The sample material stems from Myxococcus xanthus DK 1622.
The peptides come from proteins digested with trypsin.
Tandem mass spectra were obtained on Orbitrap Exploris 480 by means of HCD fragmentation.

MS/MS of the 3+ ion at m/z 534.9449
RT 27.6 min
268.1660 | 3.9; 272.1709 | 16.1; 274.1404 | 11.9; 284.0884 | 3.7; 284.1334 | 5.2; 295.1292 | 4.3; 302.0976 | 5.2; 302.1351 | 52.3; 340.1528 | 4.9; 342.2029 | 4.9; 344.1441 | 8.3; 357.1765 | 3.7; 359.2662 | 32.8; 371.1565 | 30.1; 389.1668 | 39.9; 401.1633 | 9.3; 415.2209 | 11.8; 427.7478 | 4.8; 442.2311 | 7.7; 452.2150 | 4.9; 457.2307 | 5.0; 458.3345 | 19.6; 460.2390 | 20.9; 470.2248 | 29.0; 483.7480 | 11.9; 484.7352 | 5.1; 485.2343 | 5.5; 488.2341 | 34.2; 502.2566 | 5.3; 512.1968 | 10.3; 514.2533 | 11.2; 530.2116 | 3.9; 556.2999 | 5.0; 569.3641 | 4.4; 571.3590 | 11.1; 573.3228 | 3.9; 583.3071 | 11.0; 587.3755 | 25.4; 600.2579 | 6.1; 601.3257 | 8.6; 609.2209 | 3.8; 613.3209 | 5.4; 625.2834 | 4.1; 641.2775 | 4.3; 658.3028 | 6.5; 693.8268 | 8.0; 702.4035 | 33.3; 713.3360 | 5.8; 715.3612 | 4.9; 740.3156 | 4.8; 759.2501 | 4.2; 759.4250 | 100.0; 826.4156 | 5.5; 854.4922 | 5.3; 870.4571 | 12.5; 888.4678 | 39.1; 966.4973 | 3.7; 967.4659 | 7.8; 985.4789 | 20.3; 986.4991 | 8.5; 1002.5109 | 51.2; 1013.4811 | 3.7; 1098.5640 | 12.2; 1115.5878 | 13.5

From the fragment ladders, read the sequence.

Precursor m/z 534.9449, charge 3+, neutral mass 1601.813 Da.

y ions in order from the C-terminus, measured from water plus a proton (19.018):
y? 359.2662: +340.2484 = an open gap
y? 458.3345: +99.0683 = V
y? 587.3755: +129.0410 = E
y? 702.4035: +115.0280 = D
y? 759.4250: +57.0215 = G
y? 888.4678: +129.0428 = E
y? 1002.5109: +114.0431 = N
y? 1115.5878: +113.0769 = L/I
Whole peptide (MH+) minus the last y ion: 487.23 = an open gap

b series, N-terminal end first, starting from the mass of a proton (1.007):
b? 274.1404: +273.1331 = possibly C(+57.02) + L/I
b? 389.1668: +115.0264 = D
b? 488.2341: +99.0673 = V
b? 601.3257: +113.0916 = L/I
b? 715.3612: +114.0355 = N

These singly charged ions give only part of the sequence: [273.1331]DVLNEGDEV[340.2484]. Any L could be I.

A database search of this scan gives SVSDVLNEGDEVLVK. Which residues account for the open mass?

Gap 273.1331 -> SVS (273.132)
Gap 340.2484 -> LVK (340.247)
The peptide's calculated mass is 1601.815 Da.

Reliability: 99%
Peak annotations: b3 274.14; internal EGD-H2O 284.09; internal EGD 302.10; internal VSD 302.14; internal EVL 342.20; internal DEV 344.14; internal LNE 357.18; y3 359.27; b4-H2O 371.16; b4 389.17; internal SDVL 415.22; internal DVLN 442.23; internal DEVL 457.23; y4 458.33; a5 460.24; b5-H2O 470.22; b5 488.23; y5-H2O 569.36; a6 573.32; b6-H2O 583.31; y5 587.38; b6 601.33; y6 702.40; b7 715.36; y7 759.43; y8-H2O 870.46; y8 888.47; y9-NH3 985.48; y9 1002.51; y10-NH3 1098.56; y10 1115.59